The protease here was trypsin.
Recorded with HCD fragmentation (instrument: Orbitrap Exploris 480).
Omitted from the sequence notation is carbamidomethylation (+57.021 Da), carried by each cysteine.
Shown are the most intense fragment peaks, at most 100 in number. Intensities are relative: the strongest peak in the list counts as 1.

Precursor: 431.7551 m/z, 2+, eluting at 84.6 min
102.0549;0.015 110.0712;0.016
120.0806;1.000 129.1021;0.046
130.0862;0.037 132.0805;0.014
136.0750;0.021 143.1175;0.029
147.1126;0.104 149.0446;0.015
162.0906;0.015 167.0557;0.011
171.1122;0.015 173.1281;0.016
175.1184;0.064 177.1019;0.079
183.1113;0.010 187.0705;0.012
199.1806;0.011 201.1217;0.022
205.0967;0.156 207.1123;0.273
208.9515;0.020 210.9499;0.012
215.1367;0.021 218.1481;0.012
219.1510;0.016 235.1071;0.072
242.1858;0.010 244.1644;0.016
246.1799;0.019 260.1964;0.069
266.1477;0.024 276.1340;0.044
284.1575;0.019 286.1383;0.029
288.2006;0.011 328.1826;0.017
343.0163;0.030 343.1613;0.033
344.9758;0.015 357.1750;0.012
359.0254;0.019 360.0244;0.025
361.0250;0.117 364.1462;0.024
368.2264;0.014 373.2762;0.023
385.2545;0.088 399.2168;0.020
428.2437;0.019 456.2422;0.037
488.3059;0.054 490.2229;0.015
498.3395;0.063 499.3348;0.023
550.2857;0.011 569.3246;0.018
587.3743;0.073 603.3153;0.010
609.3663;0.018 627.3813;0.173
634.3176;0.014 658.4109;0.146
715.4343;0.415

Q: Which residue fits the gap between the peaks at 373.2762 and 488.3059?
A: A gap of 115.0297 fits aspartate (D), residue mass 115.0269.

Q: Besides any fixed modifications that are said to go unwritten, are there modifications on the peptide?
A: Nope.

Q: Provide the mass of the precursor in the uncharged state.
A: 861.496 Da = 2 × (m/z − 1.00728).

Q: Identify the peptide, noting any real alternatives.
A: FGAVDILK
Confidence: 99%

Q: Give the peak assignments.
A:
- imm. F, 120.0806
- y1-H2O, 129.1021
- y1-NH3, 130.0862
- int(AV-CO), 143.1175
- y1, 147.1126
- int(AV), 171.1122
- a2, 177.1019
- b2, 205.0967
- y2-H2O, 242.1858
- y2, 260.1964
- b3, 276.1340
- int(AVD), 286.1383
- int(GAVD), 343.1613
- y3, 373.2762
- y4, 488.3059
- y5, 587.3743
- b6, 603.3153
- y6, 658.4109
- y7, 715.4343

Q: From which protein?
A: ATP-binding component of ABC transporter (RL4249, Q1MBE5, Rhizobium johnstonii), residues 13 to 20; number of other genes with the same peptide: 24.